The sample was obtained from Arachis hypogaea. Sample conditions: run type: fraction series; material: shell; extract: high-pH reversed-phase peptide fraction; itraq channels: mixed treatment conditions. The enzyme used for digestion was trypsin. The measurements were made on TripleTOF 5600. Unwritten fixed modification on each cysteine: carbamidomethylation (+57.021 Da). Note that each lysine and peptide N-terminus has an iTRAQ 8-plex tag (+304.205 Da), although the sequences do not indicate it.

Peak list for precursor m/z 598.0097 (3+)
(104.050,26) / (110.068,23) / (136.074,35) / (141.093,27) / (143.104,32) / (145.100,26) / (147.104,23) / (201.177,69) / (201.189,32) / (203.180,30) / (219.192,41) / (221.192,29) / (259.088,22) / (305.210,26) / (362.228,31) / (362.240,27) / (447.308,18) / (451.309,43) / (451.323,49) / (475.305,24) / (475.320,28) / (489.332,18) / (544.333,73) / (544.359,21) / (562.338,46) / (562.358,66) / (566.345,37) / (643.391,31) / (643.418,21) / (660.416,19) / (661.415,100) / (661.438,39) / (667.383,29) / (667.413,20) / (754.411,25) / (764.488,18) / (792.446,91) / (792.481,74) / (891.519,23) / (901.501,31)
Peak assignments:
- 451.323: y1 +K
- 566.345: y2 +D
- 667.383: y3 +T
- 754.411: y4 +S
- 901.501: y5 +F
- 362.228: b1 +G
- 475.320: b2 +I
- 562.358: b3 +S
- 661.415: b4 +V
- 792.446: b5 +M
- 891.519: b6 +V
- 544.333: b3-18
- 643.418: b4-18
- 104.050: Imm-M
- 305.210: tag ion
Proposed peptide: GISVMVFSTDK
ID confidence: 0.99
Chemical formula: C66[13C]14H134N18[15N]2O23S; Precursor error: +0.6 ppm; Matched intensity: 45%; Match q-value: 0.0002; Order not shown by the fragments: none